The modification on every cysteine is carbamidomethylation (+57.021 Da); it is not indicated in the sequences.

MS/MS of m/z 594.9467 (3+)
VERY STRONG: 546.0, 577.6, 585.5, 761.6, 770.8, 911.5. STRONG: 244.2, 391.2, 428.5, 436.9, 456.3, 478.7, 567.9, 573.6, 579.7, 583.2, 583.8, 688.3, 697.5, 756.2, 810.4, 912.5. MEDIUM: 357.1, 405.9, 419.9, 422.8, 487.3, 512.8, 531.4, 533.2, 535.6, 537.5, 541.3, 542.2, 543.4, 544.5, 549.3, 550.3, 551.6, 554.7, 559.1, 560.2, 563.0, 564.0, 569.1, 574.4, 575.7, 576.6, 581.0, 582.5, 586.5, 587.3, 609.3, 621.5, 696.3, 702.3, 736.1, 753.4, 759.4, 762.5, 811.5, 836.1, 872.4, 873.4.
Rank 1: NKNNACGITNM[+15.9949]ASFPK
Match confidence: confident
Runners-up: none in contention
PTMs: oxidation on M11
Chemical formula: C73H119N23O25S2
Theoretical neutral mass: 1781.8189 Da
Share of listed intensity explained: 36%
Bonds covered: 9 of 15
Organism: Mus musculus
Observed mass: 1781.818 Da
Order not shown by the fragments: N1-A5, A12-S13, P15-K16
Assigned peaks: 244.2 (y2), 391.2 (y3), 405.9 (y7^2), 436.9 (b8^2), 456.3 (y8^2), 487.3 (b9^2), 512.8 (y9^2), 541.3 (y10^2), 542.2 (b5), 544.5 (b10^2), 549.3 (y5), 621.5 (y11^2), 696.3 (y6), 702.3 (b6), 759.4 (b7), 770.8 (y14^2 or b14^2), 810.4 (y7), 811.5 (y7+i), 872.4 (b8), 873.4 (b8+i), 911.5 (y8), 912.5 (y8+i)

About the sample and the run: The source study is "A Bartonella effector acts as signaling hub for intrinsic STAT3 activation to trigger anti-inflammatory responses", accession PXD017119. The biological material was derived from Mus musculus. Spectrometer: LTQ Orbitrap Elite. Low-resolution MS/MS; allow 0.5 m/z on fragment masses.